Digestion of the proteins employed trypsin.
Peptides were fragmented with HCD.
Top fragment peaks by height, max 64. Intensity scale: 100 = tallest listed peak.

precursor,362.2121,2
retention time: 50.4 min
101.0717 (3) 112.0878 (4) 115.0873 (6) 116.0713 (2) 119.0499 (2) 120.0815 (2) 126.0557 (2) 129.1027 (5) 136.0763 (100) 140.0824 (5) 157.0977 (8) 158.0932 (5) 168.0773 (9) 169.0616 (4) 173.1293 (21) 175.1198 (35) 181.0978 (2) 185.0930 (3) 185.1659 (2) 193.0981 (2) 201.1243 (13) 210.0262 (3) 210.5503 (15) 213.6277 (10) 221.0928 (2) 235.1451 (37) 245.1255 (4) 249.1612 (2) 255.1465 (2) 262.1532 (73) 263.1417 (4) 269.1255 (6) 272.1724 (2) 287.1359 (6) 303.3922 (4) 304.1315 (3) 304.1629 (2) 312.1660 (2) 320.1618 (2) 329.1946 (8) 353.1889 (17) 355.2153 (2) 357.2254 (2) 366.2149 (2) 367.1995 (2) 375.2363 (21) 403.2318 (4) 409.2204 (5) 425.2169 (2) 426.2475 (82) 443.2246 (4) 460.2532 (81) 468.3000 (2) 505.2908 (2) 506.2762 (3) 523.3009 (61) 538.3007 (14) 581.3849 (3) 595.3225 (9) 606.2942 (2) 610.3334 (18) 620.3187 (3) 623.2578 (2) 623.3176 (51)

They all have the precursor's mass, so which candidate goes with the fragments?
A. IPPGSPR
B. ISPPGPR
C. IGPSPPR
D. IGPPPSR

Choose B, ISPPGPR. Count of matched b and y ions: 3 for A, 9 for B, 3 for C and 3 for D.

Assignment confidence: 99%
Annotation:
m/z 112.0878: R-NH3 immonium
m/z 157.0977: internal-SP-CO
m/z 158.0932: y1-NH3
m/z 173.1293: a2
m/z 175.1198: y1
m/z 185.0930: internal-SP
m/z 201.1243: b2
m/z 213.6277: y4^2
m/z 255.1465: y2-NH3
m/z 262.1532: y5^2
m/z 272.1724: y2
m/z 312.1660: y3-NH3
m/z 329.1946: y3
m/z 409.2204: y4-NH3
m/z 426.2475: y4
m/z 506.2762: y5-NH3
m/z 523.3009: y5
m/z 610.3334: y6